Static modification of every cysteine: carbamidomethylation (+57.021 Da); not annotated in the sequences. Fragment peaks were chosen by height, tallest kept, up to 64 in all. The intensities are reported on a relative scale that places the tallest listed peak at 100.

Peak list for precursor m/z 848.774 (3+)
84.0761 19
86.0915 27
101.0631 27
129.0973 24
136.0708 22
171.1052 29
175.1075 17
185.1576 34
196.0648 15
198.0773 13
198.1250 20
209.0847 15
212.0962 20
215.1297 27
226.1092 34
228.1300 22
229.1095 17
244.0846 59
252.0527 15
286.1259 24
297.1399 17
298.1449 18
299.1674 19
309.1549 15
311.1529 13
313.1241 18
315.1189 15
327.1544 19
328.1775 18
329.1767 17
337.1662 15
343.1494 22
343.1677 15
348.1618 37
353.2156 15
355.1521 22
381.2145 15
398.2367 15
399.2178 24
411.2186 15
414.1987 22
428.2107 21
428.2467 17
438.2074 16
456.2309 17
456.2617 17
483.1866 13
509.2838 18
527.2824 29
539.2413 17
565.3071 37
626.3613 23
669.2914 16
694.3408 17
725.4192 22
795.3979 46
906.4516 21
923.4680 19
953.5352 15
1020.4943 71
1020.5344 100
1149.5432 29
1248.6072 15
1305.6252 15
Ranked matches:
#1 VLDGAVAVLDAQSGVEPQTETVW[Trp->Kynurenin]R (0.35)
#2 none of these (0.65)
Measured neutral mass: 2543.300 Da
Assignments: y4 = 565.3071, y5 = 694.3408, y6 = 795.3979, y7 = 923.4680, y8 = 1020.4943, y9 = 1149.5432, y10 = 1248.6072, y11 = 1305.6252, b7 = 626.3613, b8 = 725.4192, b10 = 953.5352, y2-NH3 = 348.1618, internal LDAQ = 428.2107

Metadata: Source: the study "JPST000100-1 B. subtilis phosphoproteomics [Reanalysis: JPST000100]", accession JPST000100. The biological source of the sample is Bacillus subtilis. Recorded for this sample: extract: phosphopeptide enrichment. Protein cleavage by trypsin. Which instrument? TripleTOF 5600.